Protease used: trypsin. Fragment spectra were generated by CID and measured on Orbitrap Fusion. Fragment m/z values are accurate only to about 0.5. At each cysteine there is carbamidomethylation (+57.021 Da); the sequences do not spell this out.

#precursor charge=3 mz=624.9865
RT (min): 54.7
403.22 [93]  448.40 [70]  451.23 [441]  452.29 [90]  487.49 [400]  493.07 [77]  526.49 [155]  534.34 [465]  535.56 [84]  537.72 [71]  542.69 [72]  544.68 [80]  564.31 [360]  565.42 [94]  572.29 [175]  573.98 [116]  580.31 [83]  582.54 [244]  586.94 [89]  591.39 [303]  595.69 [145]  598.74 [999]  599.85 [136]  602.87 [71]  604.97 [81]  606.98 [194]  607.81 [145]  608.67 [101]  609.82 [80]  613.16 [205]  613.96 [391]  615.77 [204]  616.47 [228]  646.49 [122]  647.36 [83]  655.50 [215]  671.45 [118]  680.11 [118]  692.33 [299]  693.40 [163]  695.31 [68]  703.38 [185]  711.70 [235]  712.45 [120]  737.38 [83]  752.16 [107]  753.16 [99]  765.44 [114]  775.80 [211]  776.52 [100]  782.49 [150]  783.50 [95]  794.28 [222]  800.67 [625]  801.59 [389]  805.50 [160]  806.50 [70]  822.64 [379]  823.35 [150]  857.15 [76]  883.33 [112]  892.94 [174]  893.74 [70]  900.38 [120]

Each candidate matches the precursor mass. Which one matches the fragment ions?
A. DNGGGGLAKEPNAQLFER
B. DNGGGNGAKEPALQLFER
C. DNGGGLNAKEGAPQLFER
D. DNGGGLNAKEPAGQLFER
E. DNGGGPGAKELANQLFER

Option B. b and y ions matched to peaks: 12 for A, 18 for B, 12 for C, 11 for D and 14 for E.

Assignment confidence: 0.99
Marked peaks: 451.23 [y3] | 452.29 [y3+i] | 487.49 [y8(2+)] | 564.31 [y4] | 565.42 [y4+i] | 572.29 [b7] | 591.39 [b13(2+)] | 615.77 [y10(2+)] | 655.50 [b14(2+)] | 680.11 [y12(2+)] | 692.33 [y5] | 693.40 [y5+i] | 765.44 [y14(2+)] | 805.50 [y6] | 806.50 [y6+i] | 822.64 [y16(2+)] | 900.38 [b10]